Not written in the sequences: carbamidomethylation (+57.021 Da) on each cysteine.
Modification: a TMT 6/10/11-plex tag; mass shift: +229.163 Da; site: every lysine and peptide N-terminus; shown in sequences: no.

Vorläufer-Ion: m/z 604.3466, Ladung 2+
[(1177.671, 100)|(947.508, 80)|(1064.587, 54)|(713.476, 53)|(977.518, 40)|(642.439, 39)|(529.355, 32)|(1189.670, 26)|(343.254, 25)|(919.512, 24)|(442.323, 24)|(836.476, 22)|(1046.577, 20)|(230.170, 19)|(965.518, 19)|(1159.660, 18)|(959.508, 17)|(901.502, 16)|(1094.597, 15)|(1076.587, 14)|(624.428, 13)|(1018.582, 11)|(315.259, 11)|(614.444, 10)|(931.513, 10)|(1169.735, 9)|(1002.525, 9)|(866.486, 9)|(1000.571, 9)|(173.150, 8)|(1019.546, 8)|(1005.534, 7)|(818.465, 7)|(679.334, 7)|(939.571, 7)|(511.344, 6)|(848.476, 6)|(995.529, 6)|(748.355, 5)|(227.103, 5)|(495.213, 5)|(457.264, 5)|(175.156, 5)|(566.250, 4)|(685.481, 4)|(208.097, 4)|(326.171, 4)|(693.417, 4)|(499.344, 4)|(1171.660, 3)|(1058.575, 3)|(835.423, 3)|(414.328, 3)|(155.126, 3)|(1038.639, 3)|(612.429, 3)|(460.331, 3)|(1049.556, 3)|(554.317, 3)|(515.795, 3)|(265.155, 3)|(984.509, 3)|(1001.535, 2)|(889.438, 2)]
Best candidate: IVSLAPEVL with a calcium ion in place of two protons (+37.947 Da) (unlocalised)
Estimated probability: 90%
Runners-up: n/a
Protein's organism: Staphylococcus aureus
Assignments:
  230.17 intact tag
  315.26 a1
  343.25 b1
  414.33 a2
  442.32 b2
  495.21 y4
  511.34 b3-H2O
  529.36 b3
  566.25 y5
  614.44 a4
  624.43 b4-H2O
  642.44 b4
  679.33 y6
  685.48 a5
  713.48 b5
  748.36 y7-H2O
  959.51 b7-H2O
  977.52 b7
  1058.58 b8-H2O
  1076.59 b8

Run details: Sample source (organism): Staphylococcus aureus. Experimental condition: tmt mix: ticagrelor doses and temperatures (2D thermal proteome profiling). Proteins were proteolysed with trypsin. Instrument for these spectra: Q Exactive.